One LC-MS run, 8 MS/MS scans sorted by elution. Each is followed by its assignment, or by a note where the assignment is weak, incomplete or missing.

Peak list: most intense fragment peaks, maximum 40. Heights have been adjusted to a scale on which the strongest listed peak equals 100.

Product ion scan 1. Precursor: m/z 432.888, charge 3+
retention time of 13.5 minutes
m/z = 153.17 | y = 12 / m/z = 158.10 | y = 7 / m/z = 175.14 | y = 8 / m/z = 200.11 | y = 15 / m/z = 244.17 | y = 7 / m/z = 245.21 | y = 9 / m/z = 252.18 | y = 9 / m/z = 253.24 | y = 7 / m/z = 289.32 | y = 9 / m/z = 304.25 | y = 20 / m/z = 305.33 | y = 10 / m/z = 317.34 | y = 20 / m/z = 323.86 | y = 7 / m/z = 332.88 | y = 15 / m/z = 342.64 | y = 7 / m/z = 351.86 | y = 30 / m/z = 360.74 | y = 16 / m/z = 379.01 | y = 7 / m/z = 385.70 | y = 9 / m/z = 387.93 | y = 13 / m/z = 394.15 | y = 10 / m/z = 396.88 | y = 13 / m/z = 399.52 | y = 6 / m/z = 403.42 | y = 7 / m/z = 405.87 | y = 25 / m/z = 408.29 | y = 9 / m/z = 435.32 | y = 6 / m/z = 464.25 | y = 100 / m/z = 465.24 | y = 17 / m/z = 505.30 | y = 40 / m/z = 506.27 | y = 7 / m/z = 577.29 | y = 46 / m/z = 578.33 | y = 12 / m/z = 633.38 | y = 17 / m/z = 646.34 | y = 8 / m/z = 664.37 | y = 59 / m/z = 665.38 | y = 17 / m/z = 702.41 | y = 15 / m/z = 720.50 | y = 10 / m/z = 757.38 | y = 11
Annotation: 175.14 -> y1, 304.25 -> y2, 464.25 -> y3, 577.29 -> y4, 289.32 -> y4++, 664.37 -> y5, 332.88 -> y5++, 396.88 -> y6++, 505.30 -> b2, 633.38 -> b3, 317.34 -> b3++, 720.50 -> b4, 360.74 -> b4++, 158.10 -> y1-NH3, 646.34 -> y5-H2O, 323.86 -> y5-H2O++, 702.41 -> b4-H2O, 351.86 -> b4-H2O++, 408.29 -> b5-H2O++, 465.24 -> y3 isotope, 506.27 -> b2 isotope, 578.33 -> y4 isotope, 665.38 -> y5 isotope
Suggested sequence: [iTRAQ8plex]-EAQSIC[Carbamidomethyl]ER
Certainty: 99%
Formula: C45[13C]7H89N16[15N]O19S
Share of listed intensity explained: 75%
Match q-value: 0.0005
Residues the ladder does not order: E1-A2

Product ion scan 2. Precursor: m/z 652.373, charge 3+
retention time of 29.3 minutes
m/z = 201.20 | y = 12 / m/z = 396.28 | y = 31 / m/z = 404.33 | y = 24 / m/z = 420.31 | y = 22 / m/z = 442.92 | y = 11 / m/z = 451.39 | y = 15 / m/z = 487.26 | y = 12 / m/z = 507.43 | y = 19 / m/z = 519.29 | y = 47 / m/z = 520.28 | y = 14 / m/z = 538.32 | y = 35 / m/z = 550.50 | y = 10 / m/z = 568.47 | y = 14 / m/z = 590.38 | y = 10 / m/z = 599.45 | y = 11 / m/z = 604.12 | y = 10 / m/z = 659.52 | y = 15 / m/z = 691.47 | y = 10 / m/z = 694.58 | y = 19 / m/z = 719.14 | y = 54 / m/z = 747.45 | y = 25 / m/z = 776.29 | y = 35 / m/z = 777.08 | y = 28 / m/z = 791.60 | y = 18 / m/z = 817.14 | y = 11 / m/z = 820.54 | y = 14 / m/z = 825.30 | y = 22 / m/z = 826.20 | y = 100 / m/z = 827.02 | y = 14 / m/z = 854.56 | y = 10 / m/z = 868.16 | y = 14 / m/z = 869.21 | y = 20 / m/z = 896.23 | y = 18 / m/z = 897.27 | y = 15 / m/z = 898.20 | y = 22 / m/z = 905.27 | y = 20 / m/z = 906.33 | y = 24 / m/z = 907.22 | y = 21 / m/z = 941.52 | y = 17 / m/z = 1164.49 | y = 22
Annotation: 791.60 -> y4, 396.28 -> y4++, 906.33 -> y5, 568.47 -> y7++, 719.14 -> y10++, 776.29 -> y11++, 404.33 -> b1, 519.29 -> b2, 691.47 -> b4, 820.54 -> b5, 1164.49 -> b8, 590.38 -> b3 or y2-NH3, 520.28 -> b2 isotope
Suggested sequence: [iTRAQ8plex]-VDATEQTDLAK[iTRAQ8plex]R
Certainty: 99%
Formula: C69[13C]14H143N23[15N]2O28
Share of listed intensity explained: 37%
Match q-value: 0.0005
Protein: Protein disulfide-isomerase A4 (Pdia4, P38659)
Residues the ladder does not order: A3-T4, Q6-T7, L9-R12

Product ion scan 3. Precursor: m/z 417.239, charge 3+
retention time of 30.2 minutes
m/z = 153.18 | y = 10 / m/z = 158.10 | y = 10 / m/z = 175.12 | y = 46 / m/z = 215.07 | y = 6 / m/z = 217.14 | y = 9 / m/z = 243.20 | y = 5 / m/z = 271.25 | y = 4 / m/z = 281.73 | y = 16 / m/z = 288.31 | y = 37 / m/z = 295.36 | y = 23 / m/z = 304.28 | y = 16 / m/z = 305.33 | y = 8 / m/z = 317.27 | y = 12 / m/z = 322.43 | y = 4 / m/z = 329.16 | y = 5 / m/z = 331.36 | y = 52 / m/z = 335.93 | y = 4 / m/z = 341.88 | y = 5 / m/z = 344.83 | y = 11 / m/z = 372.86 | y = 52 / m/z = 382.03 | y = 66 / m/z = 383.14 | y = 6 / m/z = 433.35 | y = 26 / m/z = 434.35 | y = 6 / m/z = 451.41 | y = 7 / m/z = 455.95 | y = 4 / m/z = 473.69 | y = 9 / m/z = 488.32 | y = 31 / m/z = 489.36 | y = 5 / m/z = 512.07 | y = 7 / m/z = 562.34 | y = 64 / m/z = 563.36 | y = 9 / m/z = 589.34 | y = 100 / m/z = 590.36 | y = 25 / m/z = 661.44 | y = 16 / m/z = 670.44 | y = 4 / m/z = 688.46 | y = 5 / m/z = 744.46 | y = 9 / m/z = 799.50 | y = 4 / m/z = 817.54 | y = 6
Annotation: 175.12 -> y1, 304.28 -> y2, 488.32 -> y4, 589.34 -> y5, 295.36 -> y5++, 688.46 -> y6, 344.83 -> y6++, 817.54 -> y7, 433.35 -> b1, 217.14 -> b1++, 562.34 -> b2, 281.73 -> b2++, 661.44 -> b3, 331.36 -> b3++, 382.03 -> b4++, 473.69 -> b6++, 158.10 -> y1-NH3, 670.44 -> y6-H2O, 799.50 -> y7-H2O, 744.46 -> b4-H2O, 372.86 -> b4-H2O++, 434.35 -> b1 isotope, 489.36 -> y4 isotope, 563.36 -> b2 isotope, 590.36 -> y5 isotope
Suggested sequence: [iTRAQ8plex]-QEVTALER
Certainty: 99%
Formula: C46[13C]7H92N15[15N]O18
Share of listed intensity explained: 83%
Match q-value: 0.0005
Protein: Family with sequence similarity 114, member A2 (Fam114a2, A0ABK0LAK6)
Residues the ladder does not order: A5-L6

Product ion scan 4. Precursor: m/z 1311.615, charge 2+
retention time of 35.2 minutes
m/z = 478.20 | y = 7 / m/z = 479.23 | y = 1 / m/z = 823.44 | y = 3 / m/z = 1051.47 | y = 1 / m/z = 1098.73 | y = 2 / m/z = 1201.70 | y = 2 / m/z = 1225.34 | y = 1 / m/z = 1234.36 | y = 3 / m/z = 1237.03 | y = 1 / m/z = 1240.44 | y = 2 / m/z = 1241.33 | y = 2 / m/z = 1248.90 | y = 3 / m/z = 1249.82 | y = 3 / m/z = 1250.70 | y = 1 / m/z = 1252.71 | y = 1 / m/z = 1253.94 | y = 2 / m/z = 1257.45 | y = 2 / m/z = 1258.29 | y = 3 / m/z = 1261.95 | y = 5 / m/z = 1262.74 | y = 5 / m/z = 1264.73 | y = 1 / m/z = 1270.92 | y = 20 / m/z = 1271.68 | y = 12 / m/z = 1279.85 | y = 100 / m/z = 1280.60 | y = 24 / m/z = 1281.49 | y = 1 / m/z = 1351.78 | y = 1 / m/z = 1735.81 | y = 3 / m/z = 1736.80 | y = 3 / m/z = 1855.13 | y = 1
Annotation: 478.20 -> y4, 1252.71 -> b9, 1351.78 -> b10, 1735.81 -> b13, 479.23 -> y4 isotope, 1736.80 -> b13 isotope
Suggested sequence: [iTRAQ8plex]-TGSQGQC[Carbamidomethyl]TQVRVEFM[Oxidation]DDTSR
Certainty: 60%

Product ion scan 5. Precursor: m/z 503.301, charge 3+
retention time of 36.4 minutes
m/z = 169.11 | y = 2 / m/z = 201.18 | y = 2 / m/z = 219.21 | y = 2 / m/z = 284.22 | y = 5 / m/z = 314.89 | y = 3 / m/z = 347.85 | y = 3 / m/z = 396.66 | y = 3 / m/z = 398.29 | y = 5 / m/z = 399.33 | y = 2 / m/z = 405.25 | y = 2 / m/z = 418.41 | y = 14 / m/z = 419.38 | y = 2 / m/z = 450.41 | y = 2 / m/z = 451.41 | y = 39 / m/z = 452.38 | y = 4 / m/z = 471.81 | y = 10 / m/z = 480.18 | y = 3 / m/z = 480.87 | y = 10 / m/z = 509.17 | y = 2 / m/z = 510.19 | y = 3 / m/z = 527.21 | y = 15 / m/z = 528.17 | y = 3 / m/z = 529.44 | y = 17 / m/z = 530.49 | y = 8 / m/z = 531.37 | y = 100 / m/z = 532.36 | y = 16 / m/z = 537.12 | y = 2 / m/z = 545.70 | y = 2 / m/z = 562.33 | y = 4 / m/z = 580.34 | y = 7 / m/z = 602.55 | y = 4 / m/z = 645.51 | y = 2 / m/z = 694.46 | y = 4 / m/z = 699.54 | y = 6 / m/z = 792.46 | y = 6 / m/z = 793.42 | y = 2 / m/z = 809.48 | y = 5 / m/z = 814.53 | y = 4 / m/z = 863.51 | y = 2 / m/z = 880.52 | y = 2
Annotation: 451.41 -> y1, 580.34 -> y2, 694.46 -> y3, 347.85 -> y3++, 809.48 -> y4, 405.25 -> y4++, 880.52 -> y5, 418.41 -> b1, 531.37 -> b2, 699.54 -> b4, 814.53 -> b5, 529.44 -> b7++, 562.33 -> y2-H2O, 792.46 -> y4-NH3, 863.51 -> y5-NH3, 419.38 -> b1 isotope, 452.38 -> y1 isotope, 532.36 -> b2 isotope, 793.42 -> y4-NH3 isotope
Suggested sequence: [iTRAQ8plex]-LIPADNEK[iTRAQ8plex]
Certainty: 99%
Formula: C53[13C]14H114N16[15N]2O20
Share of listed intensity explained: 72%
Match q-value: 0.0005
Protein: Dihydrolipoyllysine-residue acetyltransferase component of pyruvate dehydrogenase complex, mitochondrial (Dlat, P08461)
Residues the ladder does not order: none

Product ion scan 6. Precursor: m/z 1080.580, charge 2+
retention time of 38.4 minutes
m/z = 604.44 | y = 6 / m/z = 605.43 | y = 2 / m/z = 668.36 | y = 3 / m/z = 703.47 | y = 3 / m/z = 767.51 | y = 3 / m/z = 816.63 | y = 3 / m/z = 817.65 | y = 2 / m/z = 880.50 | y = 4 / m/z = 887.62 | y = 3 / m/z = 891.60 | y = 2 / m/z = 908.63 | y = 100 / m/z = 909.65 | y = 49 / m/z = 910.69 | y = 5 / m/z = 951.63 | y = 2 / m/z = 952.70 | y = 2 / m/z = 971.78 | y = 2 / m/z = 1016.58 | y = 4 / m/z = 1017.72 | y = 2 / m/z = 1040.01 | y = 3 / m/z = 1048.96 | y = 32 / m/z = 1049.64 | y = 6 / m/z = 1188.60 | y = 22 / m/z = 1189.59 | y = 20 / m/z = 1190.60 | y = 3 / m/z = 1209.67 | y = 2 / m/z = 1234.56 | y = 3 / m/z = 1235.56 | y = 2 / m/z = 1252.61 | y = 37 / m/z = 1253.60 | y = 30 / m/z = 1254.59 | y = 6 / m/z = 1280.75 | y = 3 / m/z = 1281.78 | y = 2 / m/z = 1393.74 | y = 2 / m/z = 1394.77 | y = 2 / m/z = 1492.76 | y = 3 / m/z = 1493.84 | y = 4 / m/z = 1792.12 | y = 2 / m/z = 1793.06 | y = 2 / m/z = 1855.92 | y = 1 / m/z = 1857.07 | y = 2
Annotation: 908.63 -> y5, 1209.67 -> y8, 1280.75 -> y9, 1393.74 -> y10, 1492.76 -> y11, 668.36 -> b3, 767.51 -> b4, 880.50 -> b5, 951.63 -> b6, 1252.61 -> b9, 891.60 -> y5-NH3, 1234.56 -> b9-H2O, 909.65 -> y5 isotope, 1253.60 -> b9 isotope, 1281.78 -> y9 isotope, 1394.77 -> y10 isotope
Suggested sequence: [iTRAQ8plex]-TM[Oxidation]DVIAEGDPGFK[iTRAQ8plex]R
Certainty: 90%
Formula: C80[13C]14H154N24[15N]2O29S
Share of listed intensity explained: 64%
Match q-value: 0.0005
Residues the ladder does not order: T1-D3, E7-D9, P10-R14

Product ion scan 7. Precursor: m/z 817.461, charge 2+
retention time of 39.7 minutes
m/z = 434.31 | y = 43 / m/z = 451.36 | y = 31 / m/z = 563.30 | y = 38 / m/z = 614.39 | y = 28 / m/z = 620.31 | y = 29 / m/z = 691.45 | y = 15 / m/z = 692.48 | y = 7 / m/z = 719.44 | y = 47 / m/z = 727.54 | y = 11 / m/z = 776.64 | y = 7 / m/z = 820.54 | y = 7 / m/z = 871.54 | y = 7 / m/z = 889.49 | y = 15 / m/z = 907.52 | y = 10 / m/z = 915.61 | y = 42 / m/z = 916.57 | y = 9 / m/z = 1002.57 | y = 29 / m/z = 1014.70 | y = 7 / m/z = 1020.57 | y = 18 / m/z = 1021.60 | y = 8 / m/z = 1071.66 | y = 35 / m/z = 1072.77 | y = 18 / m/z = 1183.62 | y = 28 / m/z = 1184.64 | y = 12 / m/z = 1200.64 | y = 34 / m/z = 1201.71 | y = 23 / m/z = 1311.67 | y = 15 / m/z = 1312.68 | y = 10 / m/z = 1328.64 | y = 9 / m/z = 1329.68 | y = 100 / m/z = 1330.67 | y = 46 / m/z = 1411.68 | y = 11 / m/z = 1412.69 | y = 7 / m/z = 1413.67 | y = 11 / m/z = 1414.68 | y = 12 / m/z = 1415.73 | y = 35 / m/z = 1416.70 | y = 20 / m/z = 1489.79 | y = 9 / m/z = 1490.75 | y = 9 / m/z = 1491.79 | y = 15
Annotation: 451.36 -> y1, 614.39 -> y2, 727.54 -> y3, 915.61 -> y5, 1014.70 -> y6, 1071.66 -> y7, 1200.64 -> y8, 434.31 -> b1, 563.30 -> b2, 620.31 -> b3, 719.44 -> b4, 820.54 -> b5, 907.52 -> b6, 1020.57 -> b7, 1183.62 -> b8, 889.49 -> b6-H2O, 1002.57 -> b7-H2O, 691.45 -> a4, 916.57 -> y5 isotope, 1021.60 -> b7 isotope, 1072.77 -> y7 isotope, 1184.64 -> b8 isotope, 1201.71 -> y8 isotope
Suggested sequence: [iTRAQ8plex]-EEGVTSLYK[iTRAQ8plex]
Certainty: 99%
Formula: C59[13C]14H120N16[15N]2O23
Share of listed intensity explained: 62%
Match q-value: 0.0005
Protein: Mitochondrial carnitine/acylcarnitine carrier protein (Slc25a20, P97521)
Residues the ladder does not order: none

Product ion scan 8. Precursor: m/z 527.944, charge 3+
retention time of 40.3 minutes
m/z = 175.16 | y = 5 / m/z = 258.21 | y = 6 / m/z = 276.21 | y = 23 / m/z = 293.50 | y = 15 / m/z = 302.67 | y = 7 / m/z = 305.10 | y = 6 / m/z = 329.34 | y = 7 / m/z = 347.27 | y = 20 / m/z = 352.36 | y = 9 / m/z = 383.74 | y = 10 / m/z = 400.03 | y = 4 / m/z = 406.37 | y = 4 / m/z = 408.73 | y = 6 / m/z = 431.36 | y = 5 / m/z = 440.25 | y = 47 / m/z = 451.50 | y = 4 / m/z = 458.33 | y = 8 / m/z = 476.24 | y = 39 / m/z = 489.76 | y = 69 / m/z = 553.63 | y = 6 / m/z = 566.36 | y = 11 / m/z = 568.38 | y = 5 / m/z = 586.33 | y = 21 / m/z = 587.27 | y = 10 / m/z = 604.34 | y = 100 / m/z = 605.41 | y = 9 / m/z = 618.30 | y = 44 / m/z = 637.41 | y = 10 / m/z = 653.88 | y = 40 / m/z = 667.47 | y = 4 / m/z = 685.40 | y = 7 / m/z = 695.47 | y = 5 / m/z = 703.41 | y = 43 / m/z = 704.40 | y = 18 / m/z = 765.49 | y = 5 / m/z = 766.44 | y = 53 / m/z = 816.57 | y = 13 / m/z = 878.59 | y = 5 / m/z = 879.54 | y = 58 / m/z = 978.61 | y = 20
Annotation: 175.16 -> y1, 276.21 -> y2, 347.27 -> y3, 476.24 -> y4, 604.34 -> y5, 302.67 -> y5++, 703.41 -> y6, 352.36 -> y6++, 816.57 -> y7, 408.73 -> y7++, 406.37 -> b1, 566.36 -> b2, 637.41 -> b3, 766.44 -> b4, 383.74 -> b4++, 879.54 -> b5, 440.25 -> b5++, 978.61 -> b6, 489.76 -> b6++, 618.30 -> b8++, 653.88 -> b9++, 258.21 -> y2-H2O, 329.34 -> y3-H2O, 458.33 -> y4-H2O, 586.33 -> y5-H2O, 685.40 -> y6-H2O, 431.36 -> b5-H2O++, 695.47 -> b10-H2O++, 587.27 -> y5-H2O isotope, 605.41 -> y5 isotope
Suggested sequence: [iTRAQ8plex]-TC[Carbamidomethyl]AELVQEATR
Certainty: 99%
Formula: C58[13C]7H112N19[15N]O23S
Share of listed intensity explained: 91%
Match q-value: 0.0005
Protein: Deaminated glutathione amidase (Nit1, Q7TQ94)
Residues the ladder does not order: none

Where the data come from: Derived from Rattus rattus. Sample conditions: material: INS-1E insulinoma cells; strain: INS-1E. Peptides were produced with trypsin as the protease. Spectra from LTQ Orbitrap Velos, fragmentation method CID. Fragments were measured at unit resolution, so match them within 0.5 m/z.